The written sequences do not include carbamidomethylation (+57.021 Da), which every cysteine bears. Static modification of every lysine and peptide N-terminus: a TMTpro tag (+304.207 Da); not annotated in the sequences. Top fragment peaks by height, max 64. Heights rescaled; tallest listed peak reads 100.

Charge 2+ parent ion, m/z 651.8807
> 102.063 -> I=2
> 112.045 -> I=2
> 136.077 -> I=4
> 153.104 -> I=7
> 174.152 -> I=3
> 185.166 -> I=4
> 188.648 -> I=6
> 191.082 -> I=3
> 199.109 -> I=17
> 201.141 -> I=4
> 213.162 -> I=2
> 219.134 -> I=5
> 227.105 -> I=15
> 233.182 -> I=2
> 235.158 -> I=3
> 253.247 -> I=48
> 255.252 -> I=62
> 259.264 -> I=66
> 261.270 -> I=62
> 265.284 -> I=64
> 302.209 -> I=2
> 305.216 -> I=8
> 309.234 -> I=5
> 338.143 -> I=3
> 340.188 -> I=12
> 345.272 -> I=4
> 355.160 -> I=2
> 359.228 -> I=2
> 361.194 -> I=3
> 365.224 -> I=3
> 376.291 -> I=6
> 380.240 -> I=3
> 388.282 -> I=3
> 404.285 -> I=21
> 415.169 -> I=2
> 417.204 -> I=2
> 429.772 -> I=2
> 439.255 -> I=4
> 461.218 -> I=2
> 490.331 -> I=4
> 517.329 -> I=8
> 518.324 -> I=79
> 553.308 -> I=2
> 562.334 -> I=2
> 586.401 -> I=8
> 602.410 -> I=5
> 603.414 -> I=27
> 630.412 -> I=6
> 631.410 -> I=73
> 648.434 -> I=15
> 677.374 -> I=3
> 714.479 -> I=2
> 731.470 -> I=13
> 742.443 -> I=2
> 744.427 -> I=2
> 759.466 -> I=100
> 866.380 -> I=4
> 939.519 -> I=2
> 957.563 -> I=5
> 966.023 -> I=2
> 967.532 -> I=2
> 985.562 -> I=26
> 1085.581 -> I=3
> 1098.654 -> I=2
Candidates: {"VNIQPELVS": "95%"}
Modifications: only the fixed ones; Calculated mass: 1301.7516 Da; Precursor mass error: -3.6 ppm; Explained intensity: 44%; Backbone bonds with an ion: 6 of 8; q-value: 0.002; Measured neutral mass: 1301.747 Da
Peaks accounted for:
| m/z | ion |
|---|---|
| 759.466 | b4 |
| 518.324 | b2 |
| 631.410 | b3 |
| 603.414 | a3 |
| 985.562 | b6 |
| 404.285 | b1 |
| 731.470 | a4 |
| 340.188 | PEL internal |
| 305.216 | whole tag |
| 376.291 | a1 |
| 957.563 | a6 |
| 490.331 | a2 |
| 439.255 | PELV internal |
| 1098.654 | b7 |
| 742.443 | b4-NH3 |
| 355.160 | QPE internal |

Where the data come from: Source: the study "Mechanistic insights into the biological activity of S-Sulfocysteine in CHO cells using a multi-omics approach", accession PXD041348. The sample was prepared from Cricetulus griseus. Experimental condition: run type: fraction series; strain: CHO-K1 GS; material: cells; extract: tryptic peptides, high pH reversed-phase fraction; fraction: fraction 2. Proteins were cut into peptides with trypsin. Acquisition was done on timsTOF Pro.